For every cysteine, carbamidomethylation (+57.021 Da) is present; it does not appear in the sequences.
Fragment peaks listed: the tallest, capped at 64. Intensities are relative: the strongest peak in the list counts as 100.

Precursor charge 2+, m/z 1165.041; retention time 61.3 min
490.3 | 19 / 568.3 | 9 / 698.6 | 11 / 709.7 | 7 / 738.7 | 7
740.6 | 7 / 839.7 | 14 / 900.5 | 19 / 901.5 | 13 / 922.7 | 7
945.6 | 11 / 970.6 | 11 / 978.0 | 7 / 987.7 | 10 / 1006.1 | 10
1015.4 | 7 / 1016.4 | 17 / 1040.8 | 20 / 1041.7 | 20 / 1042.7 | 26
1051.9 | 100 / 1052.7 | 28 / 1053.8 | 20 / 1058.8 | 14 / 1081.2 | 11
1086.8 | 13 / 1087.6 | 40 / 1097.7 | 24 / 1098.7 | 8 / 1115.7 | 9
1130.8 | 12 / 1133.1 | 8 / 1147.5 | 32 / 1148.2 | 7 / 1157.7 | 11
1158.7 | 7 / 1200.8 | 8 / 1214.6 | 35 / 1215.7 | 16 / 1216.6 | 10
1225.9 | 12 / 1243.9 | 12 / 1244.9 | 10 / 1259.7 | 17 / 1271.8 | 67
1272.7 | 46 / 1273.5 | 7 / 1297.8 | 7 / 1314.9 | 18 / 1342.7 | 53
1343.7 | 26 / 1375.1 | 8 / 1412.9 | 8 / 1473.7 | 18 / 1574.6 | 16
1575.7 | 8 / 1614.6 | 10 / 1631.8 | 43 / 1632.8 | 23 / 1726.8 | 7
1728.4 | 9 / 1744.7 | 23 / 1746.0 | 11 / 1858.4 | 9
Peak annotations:
490.3	y3 +WER
740.6	y5 +SY
900.5	y6 +C
1015.4	y7 +D
1086.8	y8 +A
1157.7	y9 +A
1214.6	y10 +G
1271.8	y11 +G
1342.7	y12 +A
1473.7	y13 +M
1574.6	y14 +T
1631.8	y15 +G
1744.7	y16 +L
1051.9	y19 2+ +PFL
698.6	b6
987.7	b9 +GTM
1058.8	b10 +A
1115.7	b11 +G
1243.9	b13 +GA
1314.9	b14 +A
1726.8	y16-H2O
1042.7	y19-H2O 2+
568.3	b5-NH3
738.7	b7-NH3
839.7	b8-NH3
970.6	b9-NH3
1040.8	b10-H2O
1041.7	b10-NH3
1097.7	b11-H2O
1225.9	b13-H2O
1297.8	b14-NH3
1412.9	b15-NH3
901.5	y6 M+1
1158.7	y9 M+1
1215.7	y10 M+1
1244.9	b13 M+1
1272.7	y11 M+1
1343.7	y12 M+1
1575.7	y14 M+1
1632.8	y15 M+1
Candidates:
1) INPFLLGTMAGGAADCSYWER (confidence 99%)
Mods: only the fixed ones
Elemental formula: C103H153N27O31S2
Theoretical neutral mass: 2328.0667 Da
Matched intensity: 72%
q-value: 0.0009
Source protein: Proteasome subunit beta (ACA1_048200, L8GCZ8)
Residues: 98-118
Protein's organism: Acanthamoeba castellanii
Measured neutral mass: 2328.067 Da
Stretches of unproven order: I1-N2, P3-L5, S17-Y18, W19-R21

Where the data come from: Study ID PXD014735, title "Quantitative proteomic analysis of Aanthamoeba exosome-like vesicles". Sample from Acanthamoeba castellanii. Recorded for this sample: strain: ATCC 30010; material: extracellular vesicles from culture supernatant; medium: PYG medium (proteose peptone yeast extract glucose); extract: exosome-like vesicle protein, trypsin digest, desalted. Enzyme: trypsin. Data were collected with CID fragmentation on LTQ Orbitrap. Fragments were measured at unit resolution, so match them within 0.5 m/z.